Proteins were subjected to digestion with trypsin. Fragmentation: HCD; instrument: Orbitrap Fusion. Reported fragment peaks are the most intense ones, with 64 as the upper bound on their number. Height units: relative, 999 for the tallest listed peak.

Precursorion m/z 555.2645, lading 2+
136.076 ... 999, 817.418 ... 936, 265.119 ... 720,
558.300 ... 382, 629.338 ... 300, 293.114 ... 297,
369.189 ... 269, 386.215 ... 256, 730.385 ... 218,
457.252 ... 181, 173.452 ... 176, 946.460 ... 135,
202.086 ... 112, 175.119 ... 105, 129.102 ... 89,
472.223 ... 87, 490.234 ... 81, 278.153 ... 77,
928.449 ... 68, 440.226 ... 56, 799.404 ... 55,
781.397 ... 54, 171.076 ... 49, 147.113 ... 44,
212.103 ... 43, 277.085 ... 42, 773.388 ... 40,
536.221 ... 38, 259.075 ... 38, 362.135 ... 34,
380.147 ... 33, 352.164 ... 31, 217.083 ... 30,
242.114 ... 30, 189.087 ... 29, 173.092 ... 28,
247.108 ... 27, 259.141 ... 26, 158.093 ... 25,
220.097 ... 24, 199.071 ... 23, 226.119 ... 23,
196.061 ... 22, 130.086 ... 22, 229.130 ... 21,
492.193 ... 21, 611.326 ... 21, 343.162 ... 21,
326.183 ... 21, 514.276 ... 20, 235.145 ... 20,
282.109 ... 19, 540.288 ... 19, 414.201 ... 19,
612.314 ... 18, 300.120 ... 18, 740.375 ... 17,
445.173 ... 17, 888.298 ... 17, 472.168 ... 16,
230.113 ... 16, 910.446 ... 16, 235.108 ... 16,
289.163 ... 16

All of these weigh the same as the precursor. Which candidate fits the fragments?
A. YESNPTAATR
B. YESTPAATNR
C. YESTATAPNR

Pick C, YESTATAPNR. Matching b and y ions: 6 for A, 8 for B and 11 for C.

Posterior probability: 99%
Labelled peaks:
* 175.12 = y1
* 289.16 = y2
* 386.22 = y3
* 457.25 = y4
* 558.30 = y5
* 629.34 = y6
* 730.39 = y7
* 817.42 = y8
* 946.46 = y9
* 293.11 = b2
* 380.15 = b3
* 158.09 = y1-NH3
* 369.19 = y3-NH3
* 440.23 = y4-NH3
* 540.29 = y5-H2O
* 611.33 = y6-H2O
* 612.31 = y6-NH3
* 799.40 = y8-H2O
* 928.45 = y9-H2O
* 362.14 = b3-H2O
* 265.12 = a2
* 171.08 = internal ST-H2O
* 173.09 = internal TA
* 189.09 = internal ST
* 199.07 = internal ES-H2O
* 212.10 = internal PN
* 217.08 = internal ES
* 136.08 = imm. Y